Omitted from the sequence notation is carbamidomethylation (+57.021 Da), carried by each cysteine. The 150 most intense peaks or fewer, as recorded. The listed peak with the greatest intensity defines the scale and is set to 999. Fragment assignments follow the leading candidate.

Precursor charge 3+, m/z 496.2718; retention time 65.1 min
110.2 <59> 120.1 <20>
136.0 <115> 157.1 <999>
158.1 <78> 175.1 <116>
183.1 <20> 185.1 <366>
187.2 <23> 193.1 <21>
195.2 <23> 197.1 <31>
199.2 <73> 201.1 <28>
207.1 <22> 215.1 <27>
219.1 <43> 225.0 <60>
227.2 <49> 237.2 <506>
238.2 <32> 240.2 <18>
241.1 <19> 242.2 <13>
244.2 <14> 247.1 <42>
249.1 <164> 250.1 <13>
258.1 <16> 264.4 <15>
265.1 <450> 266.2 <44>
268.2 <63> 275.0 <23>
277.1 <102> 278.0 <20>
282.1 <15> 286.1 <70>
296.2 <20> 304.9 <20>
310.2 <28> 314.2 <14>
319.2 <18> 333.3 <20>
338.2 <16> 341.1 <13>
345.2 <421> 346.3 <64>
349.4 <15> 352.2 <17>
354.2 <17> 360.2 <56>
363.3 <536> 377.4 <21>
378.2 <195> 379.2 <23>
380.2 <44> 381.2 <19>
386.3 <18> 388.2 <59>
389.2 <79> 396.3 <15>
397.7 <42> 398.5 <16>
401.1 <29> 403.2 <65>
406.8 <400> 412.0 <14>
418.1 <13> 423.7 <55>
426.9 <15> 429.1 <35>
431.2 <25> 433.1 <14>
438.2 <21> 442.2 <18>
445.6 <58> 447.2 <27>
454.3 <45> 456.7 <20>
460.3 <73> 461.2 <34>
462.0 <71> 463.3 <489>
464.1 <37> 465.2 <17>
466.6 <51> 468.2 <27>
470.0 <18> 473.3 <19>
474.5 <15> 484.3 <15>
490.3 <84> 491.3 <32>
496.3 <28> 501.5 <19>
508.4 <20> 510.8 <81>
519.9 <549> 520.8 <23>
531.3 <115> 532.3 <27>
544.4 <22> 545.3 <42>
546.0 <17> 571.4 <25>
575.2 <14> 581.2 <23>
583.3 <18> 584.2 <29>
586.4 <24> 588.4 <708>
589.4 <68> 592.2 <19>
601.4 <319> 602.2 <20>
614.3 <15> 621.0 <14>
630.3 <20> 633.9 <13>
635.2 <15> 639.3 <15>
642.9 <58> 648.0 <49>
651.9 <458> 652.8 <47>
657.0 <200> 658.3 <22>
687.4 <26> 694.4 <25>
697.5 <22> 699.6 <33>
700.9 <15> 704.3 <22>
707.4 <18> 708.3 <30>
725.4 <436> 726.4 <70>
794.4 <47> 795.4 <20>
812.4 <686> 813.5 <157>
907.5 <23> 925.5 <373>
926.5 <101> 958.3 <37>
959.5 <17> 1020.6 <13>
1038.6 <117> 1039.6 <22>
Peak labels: 175.1: y1 +R, 345.2: y3 +GL, 460.3: y4 +D, 531.3: y5 +A, 588.4: y6 +G, 725.4: y7 +H, 363.3: y7^2, 812.4: y8 +S, 406.8: y8^2, 925.5: y9 +L, 463.3: y9^2, 1038.6: y10 +I, 519.9: y10^2, 601.4: y11^2 +Y, 651.9: y12^2 +T, 185.1: b2 +AL, 286.1: b3 +T, 657.0: b13^2, 510.8: y10-H2O^2, 268.2: b3-H2O, 431.2: b4-H2O, 157.1: a2 or y1-H2O, 490.3: precursor-H2O^3, 136.0: immonium Y, 532.3: y5+i, 589.4: y6+i, 726.4: y7+i, 813.5: y8+i, 926.5: y9+i, 1039.6: y10+i
Possible sequences:
1. ALTYILSHGADGLR - 99%
Molecular formula: C66H107N19O20
Monoisotopic mass: 1485.7940 Da
Bonds covered: 11 of 13
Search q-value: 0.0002
Neutral mass: 1485.794 Da

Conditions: The study covers Rhizobium sp. Leaf68 and Sphingomonas sp. Leaf257. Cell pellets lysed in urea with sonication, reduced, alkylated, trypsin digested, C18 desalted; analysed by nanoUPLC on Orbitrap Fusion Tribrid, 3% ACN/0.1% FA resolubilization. The enzyme used for digestion was trypsin. These are HCD spectra acquired on Orbitrap Fusion. Fragment masses are of low resolution, good to about 0.5 m/z.